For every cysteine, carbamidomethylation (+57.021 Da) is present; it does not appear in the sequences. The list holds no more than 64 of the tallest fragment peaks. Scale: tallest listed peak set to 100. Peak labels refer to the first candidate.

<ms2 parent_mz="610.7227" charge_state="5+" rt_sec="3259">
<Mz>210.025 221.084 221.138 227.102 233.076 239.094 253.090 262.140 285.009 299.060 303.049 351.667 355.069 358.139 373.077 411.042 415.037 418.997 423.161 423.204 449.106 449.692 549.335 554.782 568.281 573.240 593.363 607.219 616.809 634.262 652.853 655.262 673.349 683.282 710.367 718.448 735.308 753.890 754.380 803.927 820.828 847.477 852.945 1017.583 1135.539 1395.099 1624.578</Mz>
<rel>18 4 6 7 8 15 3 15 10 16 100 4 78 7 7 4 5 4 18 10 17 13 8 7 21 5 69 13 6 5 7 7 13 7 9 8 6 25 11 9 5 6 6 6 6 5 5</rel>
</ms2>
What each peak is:
718.448,y7
847.477,y8
1017.583,y10
652.853,y13^2+
710.367,y14^2+
753.890,y15^2+
852.945,y17^2+
1135.539,b10
568.281,b10^2+
616.809,b11^2+
673.349,b12^2+
Matches: {"GHKIENVPEMPLVVSDSAEAVEKTSAAIK": 0.90}
PTMs: none
Cleavages seen: 9 of 28
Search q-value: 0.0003
Order not fixed by the main ion series: G1-M10, S17-E19, A20-V21, K23-K29

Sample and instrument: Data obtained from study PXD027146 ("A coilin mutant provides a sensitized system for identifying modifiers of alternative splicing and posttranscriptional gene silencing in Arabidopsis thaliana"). Sampled organism(s): Arabidopsis thaliana. Sample details: strain: Col-0; material: seedlings; time: 2 weeks old. Cleavage enzyme: trypsin. Instrument = Q Exactive; fragmentation = HCD.